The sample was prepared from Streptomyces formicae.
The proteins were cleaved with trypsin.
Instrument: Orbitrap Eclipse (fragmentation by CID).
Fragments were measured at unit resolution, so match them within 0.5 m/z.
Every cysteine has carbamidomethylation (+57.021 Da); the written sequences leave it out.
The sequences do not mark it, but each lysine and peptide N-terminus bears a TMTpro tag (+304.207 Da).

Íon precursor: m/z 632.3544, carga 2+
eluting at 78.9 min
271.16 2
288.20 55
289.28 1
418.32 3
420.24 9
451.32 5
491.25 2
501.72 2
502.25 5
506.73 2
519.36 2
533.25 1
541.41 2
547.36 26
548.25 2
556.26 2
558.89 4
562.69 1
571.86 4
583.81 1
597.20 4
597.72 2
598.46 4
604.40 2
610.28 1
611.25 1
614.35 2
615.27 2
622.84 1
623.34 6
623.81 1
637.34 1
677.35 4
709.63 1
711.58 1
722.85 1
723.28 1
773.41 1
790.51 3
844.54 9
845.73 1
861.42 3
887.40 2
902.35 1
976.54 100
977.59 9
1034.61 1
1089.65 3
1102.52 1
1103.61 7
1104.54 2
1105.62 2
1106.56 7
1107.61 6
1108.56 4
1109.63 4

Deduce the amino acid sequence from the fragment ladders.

Precursor m/z 632.3544, charge 2+, neutral mass 1262.694 Da.

b ions: N-terminus first, starting mass one proton (1.007):
b1 420.24: +419.23 = D with the terminal +304.21
b3 677.35: +257.11 = a gap that fits A + W, or C(+57.02) + P, or E + Q, or R + T (order open)
b4 790.51: +113.16 = L/I
b5 861.42: +70.91 = A
b6 976.54: +115.12 = D
b7 1089.65: +113.11 = L/I
Difference between MH+ less water and the last b ion: 156.04 = R

Sequence with mass gaps: D[gap 257.11]LADLR. L = Leu or Ile.

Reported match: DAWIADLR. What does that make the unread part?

- AW: calculated 257.116, observed 257.11
The peptide's calculated mass is 1262.694 Da.

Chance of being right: 99%
Assignments:
288.20  y2
844.54  y7
420.24  b1
677.35  b3
790.51  b4
861.42  b5
976.54  b6
1089.65  b7
271.16  y2-17
623.34  p-18^2+
845.73  y7 isotope
977.59  b6 isotope